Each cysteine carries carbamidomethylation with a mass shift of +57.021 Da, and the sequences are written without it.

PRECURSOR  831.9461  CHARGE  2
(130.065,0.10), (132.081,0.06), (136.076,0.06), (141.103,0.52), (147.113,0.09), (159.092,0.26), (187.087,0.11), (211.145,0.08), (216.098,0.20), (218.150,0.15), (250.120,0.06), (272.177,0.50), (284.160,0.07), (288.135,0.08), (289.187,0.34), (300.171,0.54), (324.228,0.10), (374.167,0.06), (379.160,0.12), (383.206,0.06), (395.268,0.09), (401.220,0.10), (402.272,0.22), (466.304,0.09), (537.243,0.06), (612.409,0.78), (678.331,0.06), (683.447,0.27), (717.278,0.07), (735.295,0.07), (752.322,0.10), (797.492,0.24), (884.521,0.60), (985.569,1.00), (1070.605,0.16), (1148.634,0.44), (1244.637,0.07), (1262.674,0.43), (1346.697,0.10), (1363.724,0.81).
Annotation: {"imm(Y)": 136.076, "y1": 147.113, "imm(W)": 159.092, "int. PI": 211.145, "int. TN": 216.098, "y2": 218.150, "a2": 272.177, "int. WT": 288.135, "y3": 289.187, "b2": 300.171, "int. PII": 324.228, "int. TSNA": 374.167, "int. TNY": 379.160, "b3-H2O": 383.206, "int. APII": 395.268, "b3": 401.220, "y4": 402.272, "int. PIIAA": 466.304, "y6": 612.409, "b5": 678.331, "y7": 683.447, "y8": 797.492, "y9": 884.521, "y10": 985.569, "y11": 1148.634, "y12": 1262.674, "y13-NH3": 1346.697, "y13": 1363.724}
Proposed sequence: IWTNYTSNAPIIAAK
Confidence: 99%
Not ruled out: none
Calculated mass: 1661.8777 Da | Matched intensity: 84% | From protein: Staphylococcal nuclease domain-containing protein 1 (LOC113498757, A0A7E5W287) | Organism: Trichoplusia ni | Observed mass: 1661.878 Da

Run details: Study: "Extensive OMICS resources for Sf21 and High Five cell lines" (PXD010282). Species listed for the study: Spodoptera frugiperda and Trichoplusia ni. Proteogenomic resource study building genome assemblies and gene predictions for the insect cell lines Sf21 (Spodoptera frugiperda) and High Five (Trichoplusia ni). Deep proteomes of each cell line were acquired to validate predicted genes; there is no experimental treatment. Recorded for this sample: strain: High Five; material: cells; extract: tryptic peptides, high pH reversed-phase prefractionated; method: MaxQuant Andromeda peak list, HCD FTMS. Proteolytic enzyme: trypsin. Fragment peaks have been charge-reduced to 1+ wherever their charge could be determined.